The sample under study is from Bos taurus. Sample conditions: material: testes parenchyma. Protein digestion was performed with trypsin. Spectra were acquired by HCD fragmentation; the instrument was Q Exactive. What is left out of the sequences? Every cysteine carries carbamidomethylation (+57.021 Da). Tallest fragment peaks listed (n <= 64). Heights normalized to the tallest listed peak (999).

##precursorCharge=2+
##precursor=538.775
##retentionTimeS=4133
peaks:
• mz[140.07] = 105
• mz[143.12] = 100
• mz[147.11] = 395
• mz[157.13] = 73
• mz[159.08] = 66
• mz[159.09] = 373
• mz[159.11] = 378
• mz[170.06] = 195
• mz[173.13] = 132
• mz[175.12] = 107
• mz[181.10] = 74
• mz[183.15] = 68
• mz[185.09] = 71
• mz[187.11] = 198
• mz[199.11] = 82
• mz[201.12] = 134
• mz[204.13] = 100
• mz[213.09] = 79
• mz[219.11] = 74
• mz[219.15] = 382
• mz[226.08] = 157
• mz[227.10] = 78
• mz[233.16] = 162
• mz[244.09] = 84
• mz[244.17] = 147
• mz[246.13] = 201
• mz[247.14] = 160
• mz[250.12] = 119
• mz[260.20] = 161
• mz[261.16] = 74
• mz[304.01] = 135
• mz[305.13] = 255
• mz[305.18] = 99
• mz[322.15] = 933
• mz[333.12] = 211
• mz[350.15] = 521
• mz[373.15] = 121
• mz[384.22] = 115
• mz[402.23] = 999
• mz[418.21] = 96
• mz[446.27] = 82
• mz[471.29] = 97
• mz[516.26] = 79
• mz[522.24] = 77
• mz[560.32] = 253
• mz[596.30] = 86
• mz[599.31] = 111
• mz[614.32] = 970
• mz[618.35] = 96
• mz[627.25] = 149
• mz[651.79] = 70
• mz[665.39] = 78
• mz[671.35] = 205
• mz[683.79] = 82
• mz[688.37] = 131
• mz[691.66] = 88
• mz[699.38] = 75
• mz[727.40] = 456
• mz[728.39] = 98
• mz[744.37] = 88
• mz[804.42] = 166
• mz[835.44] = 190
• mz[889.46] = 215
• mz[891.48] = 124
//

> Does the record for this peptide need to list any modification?
Negative.

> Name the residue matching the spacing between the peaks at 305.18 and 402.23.
The step is 97.05; proline (P) has residue mass 97.05 and matches it.

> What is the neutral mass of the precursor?
From (m/z − 1.00728) × 2 we get 1075.535 Da.

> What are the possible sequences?
WYIPDPTGK (prob. 0.99)

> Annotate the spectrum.
147.11,y1
159.08,int. TG
159.09,imm(W)
181.10,int. PT-H2O
185.09,int. PD-CO
187.11,y2-NH3
199.11,int. PT
204.13,y2
213.09,int. PD
305.18,y3
322.15,a2
350.15,b2
384.22,y4-H2O
402.23,y4
596.30,y6-H2O
614.32,y6
727.40,y7